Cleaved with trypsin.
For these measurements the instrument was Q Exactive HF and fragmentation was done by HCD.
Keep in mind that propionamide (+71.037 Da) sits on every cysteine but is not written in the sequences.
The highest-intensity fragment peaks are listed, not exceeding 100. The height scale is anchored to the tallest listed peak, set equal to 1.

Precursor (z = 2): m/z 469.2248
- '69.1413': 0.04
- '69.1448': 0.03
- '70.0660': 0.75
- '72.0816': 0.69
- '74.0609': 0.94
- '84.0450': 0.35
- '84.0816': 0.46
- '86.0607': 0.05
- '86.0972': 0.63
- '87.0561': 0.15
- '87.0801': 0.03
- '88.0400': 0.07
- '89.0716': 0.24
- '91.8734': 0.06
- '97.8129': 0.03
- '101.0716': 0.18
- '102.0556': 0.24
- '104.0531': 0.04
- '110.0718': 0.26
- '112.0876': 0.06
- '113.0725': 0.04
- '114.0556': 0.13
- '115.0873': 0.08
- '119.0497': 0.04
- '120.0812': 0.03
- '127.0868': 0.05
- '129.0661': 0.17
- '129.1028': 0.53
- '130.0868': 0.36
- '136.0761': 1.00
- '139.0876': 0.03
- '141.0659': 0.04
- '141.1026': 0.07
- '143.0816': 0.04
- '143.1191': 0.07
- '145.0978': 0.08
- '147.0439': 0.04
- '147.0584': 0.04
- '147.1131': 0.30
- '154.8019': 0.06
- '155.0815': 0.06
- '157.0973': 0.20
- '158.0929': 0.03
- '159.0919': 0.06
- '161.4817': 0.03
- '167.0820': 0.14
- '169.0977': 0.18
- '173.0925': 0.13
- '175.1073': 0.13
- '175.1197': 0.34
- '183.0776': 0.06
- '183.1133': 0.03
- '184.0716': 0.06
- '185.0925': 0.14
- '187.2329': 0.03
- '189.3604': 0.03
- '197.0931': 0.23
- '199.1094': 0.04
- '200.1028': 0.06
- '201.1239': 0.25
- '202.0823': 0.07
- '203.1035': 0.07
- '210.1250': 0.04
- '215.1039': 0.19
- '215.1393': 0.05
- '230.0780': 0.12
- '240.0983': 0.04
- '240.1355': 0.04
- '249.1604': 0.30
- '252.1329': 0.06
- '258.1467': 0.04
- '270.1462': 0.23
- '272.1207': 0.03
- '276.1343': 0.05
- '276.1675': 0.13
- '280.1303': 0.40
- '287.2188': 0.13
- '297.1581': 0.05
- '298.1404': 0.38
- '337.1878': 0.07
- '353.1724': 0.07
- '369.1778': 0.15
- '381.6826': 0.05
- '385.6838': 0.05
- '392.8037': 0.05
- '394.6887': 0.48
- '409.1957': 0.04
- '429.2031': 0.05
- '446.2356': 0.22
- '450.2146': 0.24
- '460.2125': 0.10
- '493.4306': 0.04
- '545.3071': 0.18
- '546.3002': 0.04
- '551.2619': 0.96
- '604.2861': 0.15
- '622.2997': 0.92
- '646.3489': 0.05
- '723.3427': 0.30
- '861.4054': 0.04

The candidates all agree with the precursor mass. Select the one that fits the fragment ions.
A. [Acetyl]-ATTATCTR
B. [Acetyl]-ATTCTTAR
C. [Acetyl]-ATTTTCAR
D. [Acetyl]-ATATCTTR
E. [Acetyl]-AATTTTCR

The peptide is [Acetyl]-ATTATCTR (A).

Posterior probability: 99%
Annotation:
74.06: Imm-T
86.06: a1
112.09: Imm-R-17
114.06: b1
158.09: y1-17
175.12: y1
197.09: b2-18
215.10: b2
276.13: y4^2+
276.17: y2
298.14: b3-18
353.17: y6-18^2+
369.18: b4-18
450.21: y3
551.26: y4
604.29: y5-18
622.30: y5
723.34: y6